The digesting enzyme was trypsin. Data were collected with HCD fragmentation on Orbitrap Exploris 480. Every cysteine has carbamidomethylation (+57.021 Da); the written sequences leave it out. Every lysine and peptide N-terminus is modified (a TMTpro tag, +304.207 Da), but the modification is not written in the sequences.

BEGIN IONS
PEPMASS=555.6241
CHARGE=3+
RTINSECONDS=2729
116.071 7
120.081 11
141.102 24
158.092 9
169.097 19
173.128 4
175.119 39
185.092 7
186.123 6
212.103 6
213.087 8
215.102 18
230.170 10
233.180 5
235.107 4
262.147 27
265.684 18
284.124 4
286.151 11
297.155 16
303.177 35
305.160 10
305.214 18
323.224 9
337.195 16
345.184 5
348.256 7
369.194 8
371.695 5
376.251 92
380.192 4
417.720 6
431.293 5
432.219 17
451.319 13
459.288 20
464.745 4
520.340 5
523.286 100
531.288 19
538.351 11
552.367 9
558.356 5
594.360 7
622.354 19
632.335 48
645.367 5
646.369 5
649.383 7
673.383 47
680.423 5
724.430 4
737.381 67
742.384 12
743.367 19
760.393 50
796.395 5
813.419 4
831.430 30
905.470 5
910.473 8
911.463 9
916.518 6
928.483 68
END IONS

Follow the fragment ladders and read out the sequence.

From precursor m/z 555.6241 and charge 3+, the neutral mass comes to 1663.850 Da.

Start at 19.018 (water plus a proton) and follow the y series from the C-terminus:
y1 175.119: +156.101 = R
y2 303.177: +128.058 = Q
y3 432.219: +129.042 = E
y4 531.288: +99.069 = V
y5 632.335: +101.047 = T
y6 760.393: +128.058 = Q
y7 831.430: +71.037 = A
y8 928.483: +97.053 = P
From the last y ion up to MH+: 736.37 = residues left unassigned

b ions: N-terminus first, starting mass one proton (1.007):
b1 376.251: +375.244 = A with the terminal +304.21
b2 523.286: +147.035 = M(+15.99)
b3 622.354: +99.068 = V
b4 737.381: +115.027 = D
b6 905.470: +168.089 = maybe A + P; order not shown

Match: AM(+15.99)VDPAQTVEQR, calculated mass 1663.852 Da.

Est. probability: 99%
Peak annotations:
523.29: b_2
376.25: b_1
928.48: y_8
737.38: b_4
760.39: y_6
632.34: y_5
673.38: b_4-CH4SO
175.12: y_1
303.18: y_2
831.43: y_7
141.10: internal-PA-CO
459.29: b_2-CH4SO
169.10: internal-PA
531.29: y_4
743.37: y_6-NH3
622.35: b_3
305.21: intact tag
215.10: internal-VD
432.22: y_3
297.16: internal-PAQ
742.38: y_6-H2O
286.15: y_2-NH3
158.09: y_1-NH3
911.46: y_8-NH3
910.47: y_8-H2O
213.09: internal-DP
348.26: a_1
185.09: internal-DP-CO
594.36: a_3
558.36: b_3-CH4SO
905.47: b_6
371.70: y_6-H2O²⁺
813.42: y_7-H2O
464.75: y_8²⁺
284.12: internal-DPA